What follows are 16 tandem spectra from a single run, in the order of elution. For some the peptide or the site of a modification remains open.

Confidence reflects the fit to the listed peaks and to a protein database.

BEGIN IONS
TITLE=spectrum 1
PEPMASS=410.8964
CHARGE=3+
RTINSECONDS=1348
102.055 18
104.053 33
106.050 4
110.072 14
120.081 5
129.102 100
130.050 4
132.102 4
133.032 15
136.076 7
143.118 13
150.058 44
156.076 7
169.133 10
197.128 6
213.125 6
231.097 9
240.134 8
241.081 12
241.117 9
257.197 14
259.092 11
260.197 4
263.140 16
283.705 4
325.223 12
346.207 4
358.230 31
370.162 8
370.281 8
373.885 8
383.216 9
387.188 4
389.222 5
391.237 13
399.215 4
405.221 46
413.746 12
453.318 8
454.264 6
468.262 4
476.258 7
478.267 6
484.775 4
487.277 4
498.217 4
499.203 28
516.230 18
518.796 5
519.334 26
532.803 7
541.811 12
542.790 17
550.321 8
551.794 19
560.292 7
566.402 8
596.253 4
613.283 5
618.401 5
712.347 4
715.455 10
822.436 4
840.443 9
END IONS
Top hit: KEEEPVKKIM - very high
Modified residues: none
Calculated monoisotopic mass: 1229.6690 Da
Identified fragments: {"150.058": "y1", "263.140": "y2", "391.237": "y3", "519.334": "y4", "618.401": "y5", "715.455": "y6", "358.230": "y6 2+", "487.277": "y8 2+", "551.794": "y9 2+", "387.188": "b3", "516.230": "b4", "613.283": "b5", "712.347": "b6", "840.443": "b7", "484.775": "b8 2+", "413.746": "y7-H2O 2+", "478.267": "y8-H2O 2+", "542.790": "y9-H2O 2+", "240.134": "b2-H2O", "241.117": "b2-NH3", "370.162": "b3-NH3", "498.217": "b4-H2O", "499.203": "b4-NH3", "596.253": "b5-NH3", "822.436": "b7-H2O", "476.258": "b8-NH3 2+", "532.803": "b9-NH3 2+", "405.221": "parent-NH3 3+", "169.133": "internal-PV-CO", "197.128": "internal-PV", "231.097": "internal-EE-CO", "241.081": "internal-EE-H2O", "257.197": "internal-KK", "259.092": "internal-EE", "325.223": "internal-PVK", "370.281": "internal-KKI", "453.318": "internal-PVKK", "454.264": "internal-EPVK", "566.402": "internal-PVKKI", "102.055": "Imm-E", "104.053": "Imm-M"}

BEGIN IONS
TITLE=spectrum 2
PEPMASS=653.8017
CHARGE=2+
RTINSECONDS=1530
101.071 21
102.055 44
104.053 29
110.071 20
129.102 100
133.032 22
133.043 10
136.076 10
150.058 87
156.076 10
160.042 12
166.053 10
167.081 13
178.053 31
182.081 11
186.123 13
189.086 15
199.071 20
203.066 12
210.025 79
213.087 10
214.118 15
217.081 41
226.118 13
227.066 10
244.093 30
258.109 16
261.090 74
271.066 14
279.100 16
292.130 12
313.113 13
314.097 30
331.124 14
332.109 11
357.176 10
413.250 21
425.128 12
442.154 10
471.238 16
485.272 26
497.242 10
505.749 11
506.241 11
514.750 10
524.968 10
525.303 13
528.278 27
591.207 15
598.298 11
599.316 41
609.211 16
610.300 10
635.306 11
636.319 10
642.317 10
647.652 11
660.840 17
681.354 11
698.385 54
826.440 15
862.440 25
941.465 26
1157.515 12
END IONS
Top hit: VNKADAVQDSEM - very high
Modified residues: none
Calculated monoisotopic mass: 1305.5871 Da
Identified fragments: {"150.058": "y1", "279.100": "y2", "609.211": "y5", "214.118": "b2", "413.250": "b4", "528.278": "b5", "599.316": "b6", "698.385": "b7", "826.440": "b8", "941.465": "b9", "471.238": "b9 2+", "514.750": "b10 2+", "261.090": "y2-H2O", "591.207": "y5-H2O", "681.354": "b7-NH3", "505.749": "b10-H2O 2+", "506.241": "b10-NH3 2+", "186.123": "a2", "258.109": "internal-ADA", "313.113": "internal-QDS-H2O", "314.097": "internal-DSE-H2O", "331.124": "internal-QDS", "332.109": "internal-DSE", "357.176": "internal-ADAV", "101.071": "Imm-Q", "102.055": "Imm-E", "104.053": "Imm-M"}

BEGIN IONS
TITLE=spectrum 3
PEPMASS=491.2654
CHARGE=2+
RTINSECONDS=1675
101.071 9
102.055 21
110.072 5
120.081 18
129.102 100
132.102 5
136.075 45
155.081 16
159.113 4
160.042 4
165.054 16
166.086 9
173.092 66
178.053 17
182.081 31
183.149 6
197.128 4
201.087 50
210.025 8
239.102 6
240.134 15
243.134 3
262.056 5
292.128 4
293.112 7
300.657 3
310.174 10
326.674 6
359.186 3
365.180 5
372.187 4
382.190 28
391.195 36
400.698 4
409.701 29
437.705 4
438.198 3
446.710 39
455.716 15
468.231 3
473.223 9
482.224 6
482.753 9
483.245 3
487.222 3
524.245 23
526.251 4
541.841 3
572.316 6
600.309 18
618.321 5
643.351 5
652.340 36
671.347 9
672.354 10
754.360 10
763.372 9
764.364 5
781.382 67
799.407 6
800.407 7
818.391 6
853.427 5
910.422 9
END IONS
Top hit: KVDLSEKY - high
Modified residues: none
Calculated monoisotopic mass: 980.5179 Da
Identified fragments: {"182.081": "y1", "310.174": "y2", "526.251": "y4", "754.360": "y6", "853.427": "y7", "672.354": "b6", "482.753": "parent-NH3 2+", "102.055": "Imm-E", "136.075": "Imm-Y"}

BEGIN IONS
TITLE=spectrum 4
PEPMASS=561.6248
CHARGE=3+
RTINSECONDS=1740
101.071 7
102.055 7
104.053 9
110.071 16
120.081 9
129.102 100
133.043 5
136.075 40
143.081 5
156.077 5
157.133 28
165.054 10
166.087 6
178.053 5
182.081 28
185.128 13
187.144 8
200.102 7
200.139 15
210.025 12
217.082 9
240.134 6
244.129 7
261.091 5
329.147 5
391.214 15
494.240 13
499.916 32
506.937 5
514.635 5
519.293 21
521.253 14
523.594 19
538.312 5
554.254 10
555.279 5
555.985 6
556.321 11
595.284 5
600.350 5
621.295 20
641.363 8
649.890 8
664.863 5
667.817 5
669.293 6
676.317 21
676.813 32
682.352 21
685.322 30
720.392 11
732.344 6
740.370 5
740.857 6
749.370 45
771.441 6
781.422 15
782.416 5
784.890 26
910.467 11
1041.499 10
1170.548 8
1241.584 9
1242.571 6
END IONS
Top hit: LAKQAEMEVKRESY as its M+1 isotope - very high
Modified residues: none
Calculated monoisotopic mass: 1680.8505 Da
Identified fragments: {"182.081": "y1", "554.254": "y4", "682.352": "y5", "781.422": "y6", "391.214": "y6 2+", "910.467": "y7", "1041.499": "y8", "521.253": "y8 2+", "1170.548": "y9", "1241.584": "y10", "621.295": "y10 2+", "685.322": "y11 2+", "749.370": "y12 2+", "499.916": "y12 3+", "784.890": "y13 2+", "523.594": "y13 3+", "185.128": "b2", "641.363": "b6", "676.317": "y11-H2O 2+", "676.813": "y11-NH3 2+", "740.370": "y12-H2O 2+", "740.857": "y12-NH3 2+", "157.133": "a2", "200.102": "internal-QA", "200.139": "internal-AK", "217.082": "internal-ES", "261.091": "internal-EM", "329.147": "internal-QAE", "101.071": "Imm-Q", "102.055": "Imm-E", "104.053": "Imm-M", "136.075": "Imm-Y"}

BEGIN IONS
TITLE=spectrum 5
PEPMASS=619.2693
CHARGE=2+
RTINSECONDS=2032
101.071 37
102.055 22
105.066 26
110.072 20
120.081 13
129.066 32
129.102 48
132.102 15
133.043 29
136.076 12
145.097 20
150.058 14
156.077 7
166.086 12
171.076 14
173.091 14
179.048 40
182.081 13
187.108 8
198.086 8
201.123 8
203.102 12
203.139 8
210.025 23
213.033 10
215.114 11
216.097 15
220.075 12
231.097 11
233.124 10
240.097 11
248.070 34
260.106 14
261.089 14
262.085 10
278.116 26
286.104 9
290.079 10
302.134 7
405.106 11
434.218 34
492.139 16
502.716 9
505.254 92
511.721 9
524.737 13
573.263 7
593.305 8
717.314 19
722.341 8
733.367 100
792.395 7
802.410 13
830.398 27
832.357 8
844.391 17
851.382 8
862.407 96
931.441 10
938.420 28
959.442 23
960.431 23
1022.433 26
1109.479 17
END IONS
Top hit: GASC[Carbamidomethyl]EDIARVC[Carbamidomethyl] - very high
Modified residues: carbamidomethylation on C4 and carbamidomethylation on C11
Calculated monoisotopic mass: 1236.5227 Da
Identified fragments: {"179.048": "y1", "278.116": "y2", "434.218": "y3", "505.254": "y4", "733.367": "y6", "862.407": "y7", "1022.433": "y8", "511.721": "y8 2+", "1109.479": "y9", "129.066": "b2", "216.097": "b3", "260.106": "y2-H2O", "844.391": "y7-H2O", "502.716": "y8-H2O 2+", "198.086": "b3-H2O", "101.071": "a2", "220.075": "internal-SC[Carbamidomethyl]-CO", "248.070": "internal-SC[Carbamidomethyl]", "262.085": "internal-C[Carbamidomethyl]E-CO", "290.079": "internal-C[Carbamidomethyl]E", "405.106": "internal-C[Carbamidomethyl]ED", "492.139": "internal-SC[Carbamidomethyl]ED", "102.055": "Imm-E", "133.043": "Imm-C(cam)"}

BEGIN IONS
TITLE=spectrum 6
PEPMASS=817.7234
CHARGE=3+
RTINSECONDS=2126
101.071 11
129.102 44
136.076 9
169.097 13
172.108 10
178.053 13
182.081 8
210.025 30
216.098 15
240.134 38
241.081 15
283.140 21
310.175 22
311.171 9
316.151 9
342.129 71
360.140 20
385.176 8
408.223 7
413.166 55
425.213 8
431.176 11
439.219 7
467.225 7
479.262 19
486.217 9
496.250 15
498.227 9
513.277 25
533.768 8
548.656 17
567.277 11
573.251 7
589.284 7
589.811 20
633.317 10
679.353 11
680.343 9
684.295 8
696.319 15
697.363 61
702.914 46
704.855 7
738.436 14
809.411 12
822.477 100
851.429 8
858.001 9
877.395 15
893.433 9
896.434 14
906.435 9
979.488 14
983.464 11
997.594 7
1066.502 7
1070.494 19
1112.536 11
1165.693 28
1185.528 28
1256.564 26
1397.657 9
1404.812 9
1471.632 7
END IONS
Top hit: KAQNAPSPGQSQADSSSLEQEKY as its M+1 isotope - very high
Modified residues: none
Calculated monoisotopic mass: 2449.1357 Da
Identified fragments: {"182.081": "y1", "310.175": "y2", "439.219": "y3", "567.277": "y4", "696.319": "y5", "809.411": "y6", "896.434": "y7", "983.464": "y8", "1070.494": "y9", "1185.528": "y10", "1256.564": "y11", "877.395": "y16 2+", "513.277": "b5", "697.363": "b7", "851.429": "b9", "979.488": "b10", "533.768": "b11 2+", "633.317": "b13 2+", "684.295": "y12-NH3 2+", "311.171": "b3-NH3", "425.213": "b4-NH3", "496.250": "b5-NH3", "679.353": "b7-H2O", "680.343": "b7-NH3", "589.284": "b12-NH3 2+", "283.140": "internal-NAP", "467.225": "internal-PSPGQ", "498.227": "internal-PGQSQ", "101.071": "Imm-Q", "136.076": "Imm-Y"}

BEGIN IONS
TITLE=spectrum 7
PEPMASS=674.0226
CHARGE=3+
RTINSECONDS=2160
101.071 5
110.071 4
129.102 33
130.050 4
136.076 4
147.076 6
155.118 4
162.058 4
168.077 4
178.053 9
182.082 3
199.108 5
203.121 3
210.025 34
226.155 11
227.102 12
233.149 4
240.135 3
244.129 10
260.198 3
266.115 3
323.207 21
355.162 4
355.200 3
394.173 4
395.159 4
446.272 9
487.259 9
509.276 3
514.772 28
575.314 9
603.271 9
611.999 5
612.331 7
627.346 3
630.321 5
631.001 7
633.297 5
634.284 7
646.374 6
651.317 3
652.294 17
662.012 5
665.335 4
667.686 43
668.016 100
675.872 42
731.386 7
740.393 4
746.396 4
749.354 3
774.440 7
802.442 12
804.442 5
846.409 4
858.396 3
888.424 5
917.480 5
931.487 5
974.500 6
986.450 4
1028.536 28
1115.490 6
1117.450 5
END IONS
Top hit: QGPEKEPPKPEQVESRAL as its M+1 isotope - very high
Modified residues: none
Calculated monoisotopic mass: 2018.0433 Da
Identified fragments: {"446.272": "y4", "575.314": "y5", "802.442": "y7", "931.487": "y8", "1028.536": "y9", "514.772": "y9 2+", "627.346": "y11 2+", "675.872": "y12 2+", "740.393": "y13 2+", "804.442": "y14 2+", "917.480": "y16 2+", "611.999": "y16 3+", "631.001": "y17 3+", "731.386": "y13-H2O 2+", "168.077": "b2-H2O", "266.115": "b3-NH3", "394.173": "b4-H2O", "395.159": "b4-NH3", "652.294": "b6-NH3", "749.354": "b7-NH3", "974.500": "b9-NH3", "487.259": "b9-H2O 2+", "101.071": "a1", "667.686": "parent-H2O 3+", "668.016": "parent-NH3 3+", "199.108": "internal-PE-CO", "226.155": "internal-PK", "227.102": "internal-PE", "323.207": "internal-PPK", "355.162": "internal-PEQ", "355.200": "internal-PEK", "612.331": "y16 3+ isotope"}

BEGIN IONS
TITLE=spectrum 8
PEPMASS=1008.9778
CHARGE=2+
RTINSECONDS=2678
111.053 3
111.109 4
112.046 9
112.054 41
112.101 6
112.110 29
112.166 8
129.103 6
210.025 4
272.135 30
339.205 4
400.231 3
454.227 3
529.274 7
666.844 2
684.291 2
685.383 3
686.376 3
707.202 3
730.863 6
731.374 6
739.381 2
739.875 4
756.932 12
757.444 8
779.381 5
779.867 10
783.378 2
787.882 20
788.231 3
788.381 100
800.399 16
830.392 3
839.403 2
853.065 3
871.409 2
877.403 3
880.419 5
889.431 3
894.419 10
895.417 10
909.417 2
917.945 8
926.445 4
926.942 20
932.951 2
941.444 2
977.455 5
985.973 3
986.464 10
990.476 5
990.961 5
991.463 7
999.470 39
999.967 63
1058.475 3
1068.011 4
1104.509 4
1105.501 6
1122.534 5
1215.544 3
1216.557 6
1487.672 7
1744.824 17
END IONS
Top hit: RDKERDASYPLQDTTGY as its M+2 isotope - low; else RDKERDASYPLQ[Deamidated]DTTGY as its M+1 isotope - very low
Deamidation and a 13C precursor both add about 1 Da.
Identified fragments under the best match: {"684.291": "y6", "894.419": "y8", "1215.544": "y11", "272.135": "b2", "400.231": "b3", "529.274": "b4", "685.383": "b5", "800.399": "b6", "787.882": "b13 2+", "877.403": "y8-NH3", "783.378": "b6-NH3", "941.444": "b8-NH3", "1104.509": "b9-NH3", "880.419": "b15-NH3 2+", "999.470": "parent-NH3 2+", "339.205": "internal-PLQ", "454.227": "internal-PLQD", "788.381": "b13 2+ isotope", "895.417": "y8 isotope", "999.967": "parent-NH3 2+ isotope", "1216.557": "y11 isotope"}

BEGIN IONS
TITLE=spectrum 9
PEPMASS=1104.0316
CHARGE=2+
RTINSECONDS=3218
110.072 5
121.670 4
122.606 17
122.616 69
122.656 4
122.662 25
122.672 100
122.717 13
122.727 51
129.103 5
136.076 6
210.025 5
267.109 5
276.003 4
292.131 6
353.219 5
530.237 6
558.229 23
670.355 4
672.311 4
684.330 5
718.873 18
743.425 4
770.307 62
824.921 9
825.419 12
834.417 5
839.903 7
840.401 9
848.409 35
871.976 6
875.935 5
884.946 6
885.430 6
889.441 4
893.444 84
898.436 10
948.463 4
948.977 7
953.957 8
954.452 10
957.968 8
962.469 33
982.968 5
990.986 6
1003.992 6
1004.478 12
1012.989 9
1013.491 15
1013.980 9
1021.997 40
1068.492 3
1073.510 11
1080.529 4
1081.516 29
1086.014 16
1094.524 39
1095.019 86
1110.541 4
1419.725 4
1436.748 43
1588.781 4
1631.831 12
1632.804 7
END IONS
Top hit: YQEHPDLARRTAQEVETY as its M+1 isotope - very high
Modified residues: none
Calculated monoisotopic mass: 2205.0451 Da
Identified fragments: {"1436.748": "y12", "718.873": "y12 2+", "824.921": "y14 2+", "893.444": "y15 2+", "957.968": "y16 2+", "1021.997": "y17 2+", "292.131": "b2", "558.229": "b4", "770.307": "b6", "1110.541": "b9", "848.409": "b14 2+", "962.469": "b16 2+", "1012.989": "b17 2+", "1419.725": "y12-NH3", "884.946": "y15-NH3 2+", "948.977": "y16-H2O 2+", "1013.491": "y17-NH3 2+", "839.903": "b14-NH3 2+", "889.441": "b15-NH3 2+", "953.957": "b16-NH3 2+", "1003.992": "b17-H2O 2+", "1004.478": "b17-NH3 2+", "530.237": "a4", "1094.524": "parent-H2O 2+", "1095.019": "parent-NH3 2+", "267.109": "internal-EH", "110.072": "Imm-H", "136.076": "Imm-Y", "825.419": "y14 2+ isotope", "840.401": "b14-NH3 2+ isotope", "954.452": "b16-NH3 2+ isotope"}

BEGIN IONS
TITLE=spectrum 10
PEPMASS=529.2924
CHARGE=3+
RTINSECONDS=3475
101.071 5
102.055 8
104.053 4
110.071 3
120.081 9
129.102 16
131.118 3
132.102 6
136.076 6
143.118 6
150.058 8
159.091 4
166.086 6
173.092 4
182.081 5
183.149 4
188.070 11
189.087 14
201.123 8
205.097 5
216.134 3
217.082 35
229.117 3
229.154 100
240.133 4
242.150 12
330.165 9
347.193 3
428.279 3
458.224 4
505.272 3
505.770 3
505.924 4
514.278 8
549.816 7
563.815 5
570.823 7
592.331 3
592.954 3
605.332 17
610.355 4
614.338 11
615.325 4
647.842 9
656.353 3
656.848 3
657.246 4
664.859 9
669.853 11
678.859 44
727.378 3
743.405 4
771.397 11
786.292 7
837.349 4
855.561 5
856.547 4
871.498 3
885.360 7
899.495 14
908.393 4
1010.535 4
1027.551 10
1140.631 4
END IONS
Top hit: SEIQKGVREVTEPL as its M+1 isotope - very high
Modified residues: none
Calculated monoisotopic mass: 1583.8519 Da
Identified fragments: {"132.102": "y1", "229.154": "y2", "217.082": "b2", "330.165": "b3", "458.224": "b4", "1027.551": "b9", "514.278": "b9 2+", "563.815": "b10 2+", "614.338": "b11 2+", "678.859": "b12 2+", "727.378": "b13 2+", "505.272": "b9-H2O 2+", "505.770": "b9-NH3 2+", "605.332": "b11-H2O 2+", "669.853": "b12-H2O 2+", "189.087": "a2", "201.123": "internal-VT", "229.117": "internal-EV", "242.150": "internal-IQ", "101.071": "Imm-Q", "102.055": "Imm-E"}

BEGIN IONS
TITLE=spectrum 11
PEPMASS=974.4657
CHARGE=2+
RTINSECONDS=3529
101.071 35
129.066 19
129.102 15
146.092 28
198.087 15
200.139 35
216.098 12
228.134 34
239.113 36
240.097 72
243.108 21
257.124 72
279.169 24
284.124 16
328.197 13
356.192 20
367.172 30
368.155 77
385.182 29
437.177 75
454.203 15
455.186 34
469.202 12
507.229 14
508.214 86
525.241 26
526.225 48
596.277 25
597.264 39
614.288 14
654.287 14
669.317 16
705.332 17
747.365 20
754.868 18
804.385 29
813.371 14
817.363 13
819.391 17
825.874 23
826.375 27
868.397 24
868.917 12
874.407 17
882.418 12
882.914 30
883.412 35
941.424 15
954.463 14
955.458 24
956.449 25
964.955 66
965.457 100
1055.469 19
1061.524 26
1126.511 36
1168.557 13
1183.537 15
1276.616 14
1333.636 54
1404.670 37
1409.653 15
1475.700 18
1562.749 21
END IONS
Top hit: QQQSAAGSQKEGPEGANLF as its M+1 isotope - very high
Modified residues: none
Calculated monoisotopic mass: 1945.9130 Da
Identified fragments: {"279.169": "y2", "747.365": "y7", "804.385": "y8", "1061.524": "y10", "1276.616": "y12", "1333.636": "y13", "1404.670": "y14", "1475.700": "y15", "1562.749": "y16", "257.124": "b2", "385.182": "b3", "614.288": "b6", "239.113": "b2-H2O", "240.097": "b2-NH3", "367.172": "b3-H2O", "368.155": "b3-NH3", "454.203": "b4-H2O", "455.186": "b4-NH3", "525.241": "b5-H2O", "526.225": "b5-NH3", "596.277": "b6-H2O", "597.264": "b6-NH3", "654.287": "b7-NH3", "1126.511": "b11-NH3", "1183.537": "b12-NH3", "825.874": "b17-H2O 2+", "826.375": "b17-NH3 2+", "882.418": "b18-H2O 2+", "882.914": "b18-NH3 2+", "101.071": "a1", "964.955": "parent-H2O 2+", "965.457": "parent-NH3 2+", "129.066": "internal-AG", "198.087": "internal-QS-H2O", "200.139": "internal-NL-CO", "216.098": "internal-QS", "228.134": "internal-NL", "243.108": "internal-GAN", "284.124": "internal-EGP", "356.192": "internal-GANL", "469.202": "internal-PEGAN", "883.412": "b18-NH3 2+ isotope"}

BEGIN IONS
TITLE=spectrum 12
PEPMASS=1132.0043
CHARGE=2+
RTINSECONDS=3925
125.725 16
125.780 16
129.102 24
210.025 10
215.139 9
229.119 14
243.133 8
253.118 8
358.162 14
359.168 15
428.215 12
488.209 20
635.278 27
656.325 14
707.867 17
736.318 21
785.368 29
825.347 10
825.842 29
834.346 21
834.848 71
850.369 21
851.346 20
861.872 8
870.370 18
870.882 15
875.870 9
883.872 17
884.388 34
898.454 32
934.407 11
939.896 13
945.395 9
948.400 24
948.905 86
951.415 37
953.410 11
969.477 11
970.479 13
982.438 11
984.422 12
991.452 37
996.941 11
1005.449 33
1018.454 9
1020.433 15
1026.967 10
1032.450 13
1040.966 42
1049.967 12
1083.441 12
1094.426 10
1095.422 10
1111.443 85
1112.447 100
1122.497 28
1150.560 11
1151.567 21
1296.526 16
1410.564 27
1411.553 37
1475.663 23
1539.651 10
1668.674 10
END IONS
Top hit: SRDEFTN[Deamidated]TC[Carbamidomethyl]PSDKEVEIAY as its M+1 isotope - high
Modified residues: deamidation on N7 and carbamidomethylation on C9
Calculated monoisotopic mass: 2260.9794 Da
Identified fragments: {"253.118": "y2", "1150.560": "y10", "359.168": "b3", "488.209": "b4", "635.278": "b5", "736.318": "b6", "851.346": "b7", "1112.447": "b9", "1296.526": "b11", "1411.553": "b12", "1539.651": "b13", "1668.674": "b14", "834.848": "b14 2+", "884.388": "b15 2+", "948.905": "b16 2+", "1005.449": "b17 2+", "1040.966": "b18 2+", "834.346": "b7-NH3", "934.407": "b8-H2O", "1094.426": "b9-H2O", "1095.422": "b9-NH3", "825.842": "b14-H2O 2+", "875.870": "b15-NH3 2+", "939.896": "b16-H2O 2+", "996.941": "b17-NH3 2+", "1032.450": "b18-NH3 2+", "1122.497": "parent-H2O 2+", "215.139": "internal-EI-CO", "229.119": "internal-EV", "243.133": "internal-EI", "358.162": "internal-EVE", "428.215": "internal-PSDK", "656.325": "internal-PSDKEV", "1151.567": "y10 isotope"}

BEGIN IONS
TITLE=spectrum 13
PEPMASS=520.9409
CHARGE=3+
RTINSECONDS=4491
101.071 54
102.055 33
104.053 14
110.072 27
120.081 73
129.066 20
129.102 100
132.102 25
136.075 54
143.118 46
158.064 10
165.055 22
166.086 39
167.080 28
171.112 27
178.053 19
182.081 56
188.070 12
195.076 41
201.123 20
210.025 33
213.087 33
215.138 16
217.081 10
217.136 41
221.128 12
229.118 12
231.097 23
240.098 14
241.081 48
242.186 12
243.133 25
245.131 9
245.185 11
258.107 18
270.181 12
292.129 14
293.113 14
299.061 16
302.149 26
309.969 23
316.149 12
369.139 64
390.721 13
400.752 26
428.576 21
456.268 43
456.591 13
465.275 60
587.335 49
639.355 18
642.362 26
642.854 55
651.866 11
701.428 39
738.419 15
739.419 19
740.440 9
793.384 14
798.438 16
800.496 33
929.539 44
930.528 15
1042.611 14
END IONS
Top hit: EEQMIEVGRKDLL as its M+1 isotope - very high
Modified residues: none
Calculated monoisotopic mass: 1558.8025 Da
Identified fragments: {"132.102": "y1", "245.185": "y2", "701.428": "y6", "800.496": "y7", "400.752": "y7 2+", "929.539": "y8", "465.275": "y8 2+", "587.335": "y10 2+", "456.268": "y8-H2O 2+", "642.362": "y11-H2O 2+", "642.854": "y11-NH3 2+", "241.081": "b2-H2O", "369.139": "b3-H2O", "102.055": "a1", "231.097": "a2", "101.071": "Imm-Q", "104.053": "Imm-M"}

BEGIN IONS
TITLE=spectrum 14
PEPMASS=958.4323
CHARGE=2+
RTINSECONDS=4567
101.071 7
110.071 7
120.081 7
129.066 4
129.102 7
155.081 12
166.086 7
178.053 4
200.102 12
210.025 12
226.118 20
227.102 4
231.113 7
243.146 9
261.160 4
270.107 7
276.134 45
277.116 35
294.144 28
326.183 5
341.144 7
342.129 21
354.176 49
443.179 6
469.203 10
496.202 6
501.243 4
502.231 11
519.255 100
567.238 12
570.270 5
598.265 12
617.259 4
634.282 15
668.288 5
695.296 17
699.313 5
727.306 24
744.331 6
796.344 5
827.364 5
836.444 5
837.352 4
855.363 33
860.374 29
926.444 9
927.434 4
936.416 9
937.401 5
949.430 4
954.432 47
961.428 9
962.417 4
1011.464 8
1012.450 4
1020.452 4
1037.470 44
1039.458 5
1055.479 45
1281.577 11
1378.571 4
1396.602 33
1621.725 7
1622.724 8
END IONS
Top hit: TMLDHEQVTPEDPGAQF as its M+1 isotope - very high
Modified residues: none
Calculated monoisotopic mass: 1913.8465 Da
Identified fragments: {"166.086": "y1", "294.144": "y2", "519.255": "y5", "634.282": "y6", "860.374": "y8", "961.428": "y9", "598.265": "b5", "727.306": "b6", "855.363": "b7", "954.432": "b8", "1055.479": "b9", "1281.577": "b11", "1396.602": "b12", "1621.725": "b15", "276.134": "y2-H2O", "277.116": "y2-NH3", "502.231": "y5-NH3", "617.259": "y6-NH3", "837.352": "b7-H2O", "936.416": "b8-H2O", "937.401": "b8-NH3", "469.203": "b8-NH3 2+", "1037.470": "b9-H2O", "570.270": "a5", "699.313": "a6", "827.364": "a7", "926.444": "a8", "129.066": "internal-GA", "155.081": "internal-PG", "200.102": "internal-AQ", "226.118": "internal-PGA", "227.102": "internal-PE", "270.107": "internal-DPG", "341.144": "internal-DPGA", "342.129": "internal-PED", "354.176": "internal-PGAQ", "443.179": "internal-TPED", "496.202": "internal-PEDPG", "567.238": "internal-PEDPGA", "101.071": "Imm-Q", "110.071": "Imm-H", "120.081": "Imm-F", "1622.724": "b15 isotope"}

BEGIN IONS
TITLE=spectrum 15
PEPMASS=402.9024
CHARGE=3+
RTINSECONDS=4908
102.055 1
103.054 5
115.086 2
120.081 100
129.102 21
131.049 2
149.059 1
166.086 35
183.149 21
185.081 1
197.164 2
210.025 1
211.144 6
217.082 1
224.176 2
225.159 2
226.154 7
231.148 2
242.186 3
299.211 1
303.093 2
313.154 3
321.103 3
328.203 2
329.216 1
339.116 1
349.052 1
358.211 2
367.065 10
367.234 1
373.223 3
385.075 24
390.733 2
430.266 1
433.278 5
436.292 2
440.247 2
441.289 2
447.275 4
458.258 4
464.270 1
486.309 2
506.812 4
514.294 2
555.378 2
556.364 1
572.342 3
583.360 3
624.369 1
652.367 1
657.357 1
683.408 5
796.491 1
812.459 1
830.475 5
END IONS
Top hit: KLSEPKPIFF as its M+1 isotope - very high
Modified residues: none
Calculated monoisotopic mass: 1204.6856 Da
Identified fragments: {"166.086": "y1", "313.154": "y2", "242.186": "b2", "329.216": "b3", "458.258": "b4", "683.408": "b6", "390.733": "b7 2+", "447.275": "b8 2+", "224.176": "b2-H2O", "225.159": "b2-NH3", "440.247": "b4-H2O", "430.266": "a4", "183.149": "internal-PI-CO", "211.144": "internal-PI", "217.082": "internal-SE", "226.154": "internal-PK", "358.211": "internal-PIF", "436.292": "internal-PKPI", "486.309": "internal-KPIF", "583.360": "internal-PKPIF", "102.055": "Imm-E", "120.081": "Imm-F"}

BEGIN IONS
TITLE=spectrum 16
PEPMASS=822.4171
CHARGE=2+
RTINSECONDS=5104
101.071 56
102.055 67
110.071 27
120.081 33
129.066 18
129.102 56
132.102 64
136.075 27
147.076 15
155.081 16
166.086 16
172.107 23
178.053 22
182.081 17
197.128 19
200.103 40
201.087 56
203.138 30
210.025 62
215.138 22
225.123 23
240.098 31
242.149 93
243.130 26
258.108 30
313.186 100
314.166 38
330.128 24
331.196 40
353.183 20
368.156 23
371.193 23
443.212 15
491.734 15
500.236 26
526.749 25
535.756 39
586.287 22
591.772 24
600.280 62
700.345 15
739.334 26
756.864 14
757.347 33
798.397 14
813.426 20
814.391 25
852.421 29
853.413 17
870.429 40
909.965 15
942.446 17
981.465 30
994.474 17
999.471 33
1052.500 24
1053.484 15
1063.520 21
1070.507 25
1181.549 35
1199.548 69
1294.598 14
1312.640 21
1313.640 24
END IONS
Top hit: EQQNKEIEAEIQAL as its M+1 isotope - very high
Modified residues: none
Calculated monoisotopic mass: 1641.8210 Da
Identified fragments: {"132.102": "y1", "203.138": "y2", "331.196": "y3", "258.108": "b2", "757.347": "b6", "870.429": "b7", "999.471": "b8", "500.236": "b8 2+", "1070.507": "b9", "535.756": "b9 2+", "1199.548": "b10", "600.280": "b10 2+", "1312.640": "b11", "313.186": "y3-H2O", "314.166": "y3-NH3", "240.098": "b2-H2O", "368.156": "b3-H2O", "739.334": "b6-H2O", "852.421": "b7-H2O", "981.465": "b8-H2O", "1052.500": "b9-H2O", "1053.484": "b9-NH3", "526.749": "b9-H2O 2+", "1181.549": "b10-H2O", "591.772": "b10-NH3 2+", "102.055": "a1", "172.107": "internal-QA-CO", "200.103": "internal-QA", "201.087": "internal-EA", "242.149": "internal-IQ", "330.128": "internal-EAE", "353.183": "internal-EIQ-H2O", "371.193": "internal-EIQ", "443.212": "internal-EIEA", "101.071": "Imm-Q", "1313.640": "b11 isotope"}

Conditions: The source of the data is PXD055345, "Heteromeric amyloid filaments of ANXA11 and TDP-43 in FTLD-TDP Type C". The origin of the sample is Homo sapiens. Sample details: material: prefrontal cortex, sarkosyl-insoluble filament extract; clinical group: FTLD-TDP type C; extract: sarkosyl-insoluble, chymotrypsin digest; fraction: 1. enzyme=chymotrypsin. Spectra were recorded on Q Exactive Plus using HCD fragmentation.